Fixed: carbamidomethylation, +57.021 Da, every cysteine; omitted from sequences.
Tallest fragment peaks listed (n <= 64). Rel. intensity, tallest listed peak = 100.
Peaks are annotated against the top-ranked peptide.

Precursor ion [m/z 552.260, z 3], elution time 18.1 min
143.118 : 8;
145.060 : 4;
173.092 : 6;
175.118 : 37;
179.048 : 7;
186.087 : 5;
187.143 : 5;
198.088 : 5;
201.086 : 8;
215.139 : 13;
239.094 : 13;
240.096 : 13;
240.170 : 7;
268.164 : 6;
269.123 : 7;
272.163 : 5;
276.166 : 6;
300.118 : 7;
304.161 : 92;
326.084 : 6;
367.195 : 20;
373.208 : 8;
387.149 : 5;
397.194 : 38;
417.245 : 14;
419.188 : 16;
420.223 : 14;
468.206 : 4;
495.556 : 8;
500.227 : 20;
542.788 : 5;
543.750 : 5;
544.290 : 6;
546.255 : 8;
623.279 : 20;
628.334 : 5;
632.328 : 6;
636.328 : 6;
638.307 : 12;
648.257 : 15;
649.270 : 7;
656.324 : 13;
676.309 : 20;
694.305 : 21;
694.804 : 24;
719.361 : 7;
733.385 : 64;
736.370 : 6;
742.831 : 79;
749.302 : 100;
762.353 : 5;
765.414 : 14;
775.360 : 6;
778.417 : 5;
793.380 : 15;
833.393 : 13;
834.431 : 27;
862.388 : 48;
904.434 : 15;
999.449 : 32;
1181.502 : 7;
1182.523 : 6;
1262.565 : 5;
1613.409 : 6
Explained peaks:
175.118	y1
304.161	y2
419.188	y3
648.257	y5
749.302	y6
862.388	y7
999.449	y8
500.227	y8 2+
694.305	y12 2+
742.831	y13 2+
495.556	y13 3+
268.164	b2
656.324	b6
793.380	b7
397.194	b7 2+
676.309	b12 2+
638.307	b6-H2O
143.118	a1
240.170	a2
546.255	p-H2O 3+
187.143	internal-IT-CO
215.139	internal-IT
300.118	internal-PSD
387.149	internal-PSDS
623.279	internal-PSDSVH
694.804	y12 2+ isotope
Best candidate: (ac)-KPSDSVHITNDDER
Chance of being right: 99%
Not ruled out: -
Formula: C67H107N21O28 | Monoisotopic mass: 1653.7594 Da | Cleavages seen: 9 of 13 | From protein: Structural maintenance of chromosomes flexible hinge domain-containing protein 1 (SMCHD1, A6NHR9) | Species: Homo sapiens | Neutral mass: 1653.758 Da

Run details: The sample comes from Homo sapiens. Proteolysis was carried out with trypsin. Fragmentation was carried out by HCD.